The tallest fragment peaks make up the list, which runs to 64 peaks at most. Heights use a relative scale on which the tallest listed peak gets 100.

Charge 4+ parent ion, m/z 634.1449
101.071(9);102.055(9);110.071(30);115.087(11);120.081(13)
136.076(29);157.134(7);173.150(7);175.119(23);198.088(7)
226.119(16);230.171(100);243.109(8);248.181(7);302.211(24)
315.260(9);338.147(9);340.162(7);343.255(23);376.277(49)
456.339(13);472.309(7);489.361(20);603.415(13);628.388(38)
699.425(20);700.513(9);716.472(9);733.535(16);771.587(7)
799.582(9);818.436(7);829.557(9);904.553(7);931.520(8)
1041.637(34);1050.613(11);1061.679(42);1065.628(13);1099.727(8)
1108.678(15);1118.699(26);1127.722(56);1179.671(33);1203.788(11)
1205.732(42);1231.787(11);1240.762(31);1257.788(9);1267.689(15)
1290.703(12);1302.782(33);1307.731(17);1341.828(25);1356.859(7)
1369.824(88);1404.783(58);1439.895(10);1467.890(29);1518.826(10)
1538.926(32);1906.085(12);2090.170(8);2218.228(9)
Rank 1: (tmt)-LK(tmt)VFDGIPPPYDK(tmt)K(tmt)
Probability: 99%
Not ruled out: none found
Monoisotopic mass: 2532.5491 Da
Explained intensity: 34%
Assigned peaks: 376.277 is y1, 733.535 is y2, 1108.678 is y5, 1205.732 is y6, 1302.782 is y7, 343.255 is b1, 700.513 is b2, 799.582 is b3, 1061.679 is b5, 1118.699 is b6, 1231.787 is b7, 315.260 is a1, 771.587 is a3, 1203.788 is a7, 120.081 is immonium F, 136.076 is immonium Y, 230.171 is tag ion

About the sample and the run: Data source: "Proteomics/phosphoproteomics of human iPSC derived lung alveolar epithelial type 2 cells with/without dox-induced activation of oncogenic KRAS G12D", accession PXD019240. The sample comes from Homo sapiens. Experimental condition: strain: iPSC line with NKX2-1 GFP and SFTPC tdTomato reporters; material: iPSC-derived alveolar epithelial type 2 cells; genotype: doxycycline-inducible KRAS G12D in AAVS1; extract: whole proteome; tmt mix: doxycycline vs vehicle. Protein cleavage by trypsin. Instrument of acquisition: Q Exactive HF-X. Fragment peaks have been charge-reduced to 1+ wherever their charge could be determined.